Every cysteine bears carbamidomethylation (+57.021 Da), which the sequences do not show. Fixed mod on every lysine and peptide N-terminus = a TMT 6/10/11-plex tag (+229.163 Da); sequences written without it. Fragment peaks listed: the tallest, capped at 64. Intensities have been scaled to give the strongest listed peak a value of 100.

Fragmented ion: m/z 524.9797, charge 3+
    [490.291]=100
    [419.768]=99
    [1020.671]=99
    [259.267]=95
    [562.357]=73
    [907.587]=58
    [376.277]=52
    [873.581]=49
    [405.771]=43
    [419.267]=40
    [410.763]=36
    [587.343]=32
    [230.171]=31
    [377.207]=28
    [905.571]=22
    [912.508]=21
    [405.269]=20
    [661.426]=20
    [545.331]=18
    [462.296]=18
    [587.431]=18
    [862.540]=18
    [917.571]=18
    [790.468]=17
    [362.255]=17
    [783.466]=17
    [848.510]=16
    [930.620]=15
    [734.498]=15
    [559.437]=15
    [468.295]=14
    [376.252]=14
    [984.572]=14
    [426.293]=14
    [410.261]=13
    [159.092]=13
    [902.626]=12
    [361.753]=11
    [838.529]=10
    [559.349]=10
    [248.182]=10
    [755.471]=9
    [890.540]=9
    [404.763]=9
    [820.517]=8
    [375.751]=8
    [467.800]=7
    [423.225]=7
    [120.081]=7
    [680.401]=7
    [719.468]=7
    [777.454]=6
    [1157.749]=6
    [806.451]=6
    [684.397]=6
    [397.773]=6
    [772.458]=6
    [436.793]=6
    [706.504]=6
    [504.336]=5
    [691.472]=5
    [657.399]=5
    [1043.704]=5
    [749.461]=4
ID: M[+15.9949]LPPVEVWK
Confidence: almost certain, 99%
Modifications: oxidation on M1
Formula: C69[13C]8H123N13[15N]2O17S
Theoretical neutral mass: 1571.9151 Da
Precursor error: +1.4 ppm
Matched intensity: 37%
Bonds covered: 8 of 8
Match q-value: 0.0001
Organism: Bacillus subtilis
Measured neutral mass: 1571.917 Da
Stretches of unproven order: none
Peak identities: 376.277 is y1 | 562.357 is y2 | 661.426 is y3 | 790.468 is y4 | 377.207 is b1 | 490.291 is b2 | 587.343 is b3 | 684.397 is b4 | 783.466 is b5 | 912.508 is b6 | 545.331 is y2-NH3 | 772.458 is y4-H2O | 426.293 is b2-CH4SO | 719.468 is b5-CH4SO | 848.510 is b6-CH4SO | 462.296 is a2 | 559.349 is a3 | 755.471 is a5 | 423.225 is internal-PPVE | 159.092 is imm. W | 230.171 is tag ion

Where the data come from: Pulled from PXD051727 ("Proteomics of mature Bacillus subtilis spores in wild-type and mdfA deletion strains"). The analysed material came from Bacillus subtilis PY79. Experimental condition: strain: PY79; material: mature spores; extract: high pH reversed-phase peptide fraction; fraction: 6. Cleaved with trypsin. Instrument of acquisition: Orbitrap Fusion.